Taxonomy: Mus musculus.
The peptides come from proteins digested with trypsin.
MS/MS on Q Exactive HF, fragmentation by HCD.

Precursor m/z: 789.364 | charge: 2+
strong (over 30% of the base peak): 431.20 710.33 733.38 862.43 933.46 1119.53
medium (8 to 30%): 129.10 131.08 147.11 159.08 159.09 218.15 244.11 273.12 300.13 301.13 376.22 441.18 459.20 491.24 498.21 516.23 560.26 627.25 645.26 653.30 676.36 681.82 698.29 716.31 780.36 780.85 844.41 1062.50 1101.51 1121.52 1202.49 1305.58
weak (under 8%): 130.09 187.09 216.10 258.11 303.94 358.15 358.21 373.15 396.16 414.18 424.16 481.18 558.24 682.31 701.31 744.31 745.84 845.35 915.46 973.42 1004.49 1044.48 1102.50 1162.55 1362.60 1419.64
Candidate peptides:
1. SAGGWGEAEGGKDGTAK | 0.99
Modifications: none
Chemical formula: C65H100N20O26
Monoisotopic mass: 1576.7118 Da
Explained intensity: 90%
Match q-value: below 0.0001
Source protein: Ryanodine receptor 1 (Ryr1, E9PZQ0)
Residues: 1339-1355
Organism: Mus musculus
Observed mass: 1576.713 Da
Peak labels: 147.11 [y1], 218.15 [y2], 376.22 [y4], 491.24 [y5], 676.36 [y7], 733.38 [y8], 862.43 [y9], 933.46 [y10], 1062.50 [y11], 1119.53 [y12], 560.26 [y12++], 1305.58 [y13], 653.30 [y13++], 1362.60 [y14], 681.82 [y14++], 1419.64 [y15], 710.33 [y15++], 745.84 [y16++], 159.08 [b2], 216.10 [b3], 273.12 [b4], 459.20 [b5], 516.23 [b6], 645.26 [b7], 716.31 [b8], 845.35 [b9], 1202.49 [b13], 129.10 [y1-H2O], 130.09 [y1-NH3], 358.21 [y4-H2O], 844.41 [y9-H2O], 915.46 [y10-H2O], 1044.48 [y11-H2O], 1101.51 [y12-H2O], 1102.50 [y12-NH3], 701.31 [y15-H2O++], 441.18 [b5-H2O], 498.21 [b6-H2O], 627.25 [b7-H2O], 698.29 [b8-H2O], 131.08 [a2], 431.20 [a5], 780.36 [parent-H2O++], 780.85 [parent-NH3++], 244.11 [int(GW)], 258.11 [int(GEA)], 301.13 [int(GGW)], 358.15 [int(GGWG)], 373.15 [int(WGE)], 159.09 [Imm-W]